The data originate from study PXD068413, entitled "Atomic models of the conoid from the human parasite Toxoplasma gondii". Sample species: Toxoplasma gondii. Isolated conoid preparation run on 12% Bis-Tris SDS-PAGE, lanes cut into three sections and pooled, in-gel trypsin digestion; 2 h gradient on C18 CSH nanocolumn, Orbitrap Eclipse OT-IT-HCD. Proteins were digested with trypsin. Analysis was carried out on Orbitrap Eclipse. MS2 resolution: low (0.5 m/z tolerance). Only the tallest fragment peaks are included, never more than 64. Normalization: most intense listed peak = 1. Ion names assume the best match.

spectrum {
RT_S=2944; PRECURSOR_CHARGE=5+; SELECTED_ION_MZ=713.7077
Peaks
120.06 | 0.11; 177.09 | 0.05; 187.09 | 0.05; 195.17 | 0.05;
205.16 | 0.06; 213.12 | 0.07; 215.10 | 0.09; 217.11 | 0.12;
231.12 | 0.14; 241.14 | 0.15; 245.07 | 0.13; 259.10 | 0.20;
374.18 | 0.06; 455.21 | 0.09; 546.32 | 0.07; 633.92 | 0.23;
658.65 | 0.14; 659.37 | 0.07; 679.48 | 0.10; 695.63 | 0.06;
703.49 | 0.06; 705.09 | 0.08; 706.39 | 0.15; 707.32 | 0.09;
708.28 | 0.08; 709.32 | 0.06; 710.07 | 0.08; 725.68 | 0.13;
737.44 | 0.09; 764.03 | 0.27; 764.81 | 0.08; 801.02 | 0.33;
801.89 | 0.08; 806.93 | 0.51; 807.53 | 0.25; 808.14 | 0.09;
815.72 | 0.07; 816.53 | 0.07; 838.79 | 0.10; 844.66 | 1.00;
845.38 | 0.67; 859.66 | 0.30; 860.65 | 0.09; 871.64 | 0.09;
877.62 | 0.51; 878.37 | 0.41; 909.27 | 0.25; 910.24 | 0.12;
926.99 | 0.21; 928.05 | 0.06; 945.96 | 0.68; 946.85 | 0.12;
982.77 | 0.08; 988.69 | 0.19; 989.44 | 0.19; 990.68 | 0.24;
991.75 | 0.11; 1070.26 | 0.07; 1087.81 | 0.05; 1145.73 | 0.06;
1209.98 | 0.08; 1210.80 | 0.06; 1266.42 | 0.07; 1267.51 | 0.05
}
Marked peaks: {"y9++": 546.32, "y11++ +HE": 679.48, "y15++": 859.66, "y16++ +V": 909.27, "y17++ +Y": 990.68, "y18+++ +H": 706.39, "y19++ +G": 1087.81, "y19+++": 725.68, "y20+++ +D": 764.03, "y21++ +E": 1209.98, "y21+++": 806.93, "y23+++ +VI": 877.62, "y26+++ +EGF": 988.69, "b2 +EE": 259.10, "b2-H2O": 241.14, "b4-H2O": 455.21, "a2": 231.12, "y22+++ or b23+++": 844.66, "imm. F": 120.06}
Top hit: EEVDEEGFVIEDGHYVSGSEHEGREESTC(cam)PR - almost certain, 99%
Modified residues: carbamidomethylation on C29; Elemental formula: C147H218N42O60S; Share of listed intensity explained: 43%; Bond coverage: 12 of 30; Species: Toxoplasma gondii; Residues whose order the peaks leave open: V3-E5, E6-F8, V9-I10, S17-E20, H21-E22, G23-R31